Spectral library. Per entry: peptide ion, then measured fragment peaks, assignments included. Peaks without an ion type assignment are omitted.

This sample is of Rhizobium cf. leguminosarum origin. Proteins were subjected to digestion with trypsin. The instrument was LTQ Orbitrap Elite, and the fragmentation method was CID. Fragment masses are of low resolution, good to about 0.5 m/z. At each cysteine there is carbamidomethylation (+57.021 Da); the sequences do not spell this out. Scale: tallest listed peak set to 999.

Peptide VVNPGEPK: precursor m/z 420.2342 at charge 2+
170.91; 260 = a2
198.92; 229 = b2
243.93; 57 = y2
313.01; 208 = b3
321.02; 172 = y6++
392.01; 38 = b4-H2O
411.58; 666 = parent-H2O++
527.16; 342 = y5
528.11; 76 = y5 isotope
596.11; 65 = b6
597.18; 22 = b6 isotope
641.20; 999 = y6
642.19; 241 = y6 isotope
740.27; 31 = y7
Estimated confidence: high

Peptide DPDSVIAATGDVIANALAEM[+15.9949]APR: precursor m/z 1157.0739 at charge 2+
490.09; 178 = y4
619.16; 531 = y5
627.19; 307 = b6
690.20; 790 = y6
691.21; 238 = y6 isotope
698.27; 207 = b7
769.27; 284 = b8
803.33; 242 = y7
852.27; 147 = b9-H2O
874.39; 264 = y8
988.44; 633 = y9
989.44; 327 = y9 isotope
1042.44; 329 = b11
1059.50; 999 = y10
1060.46; 630 = y10 isotope
1123.55; 253 = b12-H2O
1141.51; 460 = b12
1142.40; 227 = b12 isotope
1172.55; 779 = y11
1173.52; 513 = y11 isotope
1236.64; 171 = b13-H2O
1254.55; 696 = b13
1255.55; 403 = b13 isotope
1271.73; 264 = y12
1272.63; 160 = y12 isotope
1307.61; 158 = b14-H2O
1325.63; 492 = b14
1326.57; 370 = b14 isotope
1386.71; 250 = y13
1387.65; 149 = y13 isotope
1439.78; 180 = b15
1443.71; 758 = y14
1444.71; 759 = y14 isotope
1510.70; 243 = b16
1511.62; 248 = b16 isotope
1544.79; 525 = y15
1545.79; 512 = y15 isotope
1615.81; 479 = y16
1616.83; 290 = y16 isotope
1623.87; 659 = b17
1624.81; 471 = b17 isotope
1686.77; 332 = y17
1687.90; 245 = y17 isotope
1694.87; 407 = b18
1695.90; 381 = b18 isotope
1800.00; 146 = y18
1823.97; 340 = b19
1824.77; 164 = b19 isotope
1970.91; 257 = b20
1971.76; 250 = b20 isotope
Estimated confidence: very high